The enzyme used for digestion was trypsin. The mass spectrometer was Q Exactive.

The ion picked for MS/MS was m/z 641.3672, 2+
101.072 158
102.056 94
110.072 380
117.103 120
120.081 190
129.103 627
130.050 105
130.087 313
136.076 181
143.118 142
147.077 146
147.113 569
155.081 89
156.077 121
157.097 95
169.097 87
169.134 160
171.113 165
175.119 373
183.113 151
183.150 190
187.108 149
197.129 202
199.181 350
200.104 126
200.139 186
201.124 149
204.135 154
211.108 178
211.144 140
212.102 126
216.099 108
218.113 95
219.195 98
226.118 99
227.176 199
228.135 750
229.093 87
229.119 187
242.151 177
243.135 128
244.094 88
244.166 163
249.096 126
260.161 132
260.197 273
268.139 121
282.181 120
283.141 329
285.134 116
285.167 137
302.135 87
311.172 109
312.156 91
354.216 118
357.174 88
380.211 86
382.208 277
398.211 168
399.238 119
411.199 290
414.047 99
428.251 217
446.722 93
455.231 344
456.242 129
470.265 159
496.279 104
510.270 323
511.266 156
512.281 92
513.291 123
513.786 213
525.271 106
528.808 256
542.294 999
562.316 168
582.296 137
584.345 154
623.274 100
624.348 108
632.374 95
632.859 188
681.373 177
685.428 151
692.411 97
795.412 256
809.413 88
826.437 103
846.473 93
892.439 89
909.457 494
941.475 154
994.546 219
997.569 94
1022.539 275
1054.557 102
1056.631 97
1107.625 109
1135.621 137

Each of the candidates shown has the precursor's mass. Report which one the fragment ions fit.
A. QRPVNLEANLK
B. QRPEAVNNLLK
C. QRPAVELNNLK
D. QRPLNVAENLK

B, which is QRPEAVNNLLK. The number of matched b and y ions is 6 for A, 13 for B, 7 for C and 6 for D.

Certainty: high
Assigned peaks:
101.072: a1
102.056: Imm-E
129.103: y1-H2O
130.087: y1-NH3
147.113: y1
260.197: y2
268.139: b2-NH3
283.141: b5-NH3++
285.167: b2
398.211: b7++
446.722: b8-NH3++
455.231: b8++
511.266: b4
582.296: b5
584.345: y5-NH3
632.859: parent-NH3++
681.373: b6
795.412: b7
909.457: b8
994.546: a9
997.569: y9
1022.539: b9
1107.625: a10
1135.621: b10